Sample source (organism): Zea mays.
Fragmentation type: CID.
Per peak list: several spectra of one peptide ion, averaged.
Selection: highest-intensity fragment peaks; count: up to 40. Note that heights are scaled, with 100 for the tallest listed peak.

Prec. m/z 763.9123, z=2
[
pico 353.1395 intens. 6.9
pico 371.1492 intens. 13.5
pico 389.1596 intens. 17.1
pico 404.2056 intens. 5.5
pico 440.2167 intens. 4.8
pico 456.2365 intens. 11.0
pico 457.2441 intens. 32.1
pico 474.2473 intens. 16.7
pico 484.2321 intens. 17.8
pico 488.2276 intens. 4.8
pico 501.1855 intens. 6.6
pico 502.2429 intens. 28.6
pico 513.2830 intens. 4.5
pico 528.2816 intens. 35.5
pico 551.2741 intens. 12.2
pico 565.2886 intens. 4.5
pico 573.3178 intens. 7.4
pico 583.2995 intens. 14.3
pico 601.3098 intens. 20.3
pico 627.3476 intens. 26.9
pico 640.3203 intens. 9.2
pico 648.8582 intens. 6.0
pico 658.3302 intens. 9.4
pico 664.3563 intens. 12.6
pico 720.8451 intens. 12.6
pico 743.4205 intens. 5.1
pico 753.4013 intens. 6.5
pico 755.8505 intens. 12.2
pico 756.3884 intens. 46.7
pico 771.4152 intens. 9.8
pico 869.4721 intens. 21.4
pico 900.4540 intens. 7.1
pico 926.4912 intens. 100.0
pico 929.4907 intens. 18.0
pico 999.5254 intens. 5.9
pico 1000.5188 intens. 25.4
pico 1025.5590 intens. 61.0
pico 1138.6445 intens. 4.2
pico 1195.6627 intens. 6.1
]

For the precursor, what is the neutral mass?
Result 1525.810 Da; calc: (m/z − 1.00728) × 2.

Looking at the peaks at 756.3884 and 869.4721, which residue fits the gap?
The observed gap, 113.0837, agrees with the residue mass of leucine or isoleucine (L/I), 113.0841.

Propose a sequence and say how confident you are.
ETTGIVGLEVAPNAR (high)

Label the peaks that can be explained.
b4-H2O+ at 371.1492, b4+ at 389.1596, y4-NH3+ at 440.2167, y4+ at 457.2441, a5+ at 474.2473, b5-H2O+ at 484.2321, b5+ at 502.2429, y10++ at 513.2830, y5+ at 528.2816, a6+ at 573.3178, b6-H2O+ at 583.2995, b6+ at 601.3098, y6+ at 627.3476, b7-H2O+ at 640.3203, y13++ at 648.8582, b7+ at 658.3302, a8+ at 743.4205, b8-H2O+ at 753.4013, y7+ at 756.3884, b8+ at 771.4152, y8+ at 869.4721, b9+ at 900.4540, y9+ at 926.4912, b10+ at 999.5254, y10+ at 1025.5590, y11+ at 1138.6445, y12+ at 1195.6627

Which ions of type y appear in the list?
y4, y5, y6, y7, y8, y9, y10, y11, y12 and y13.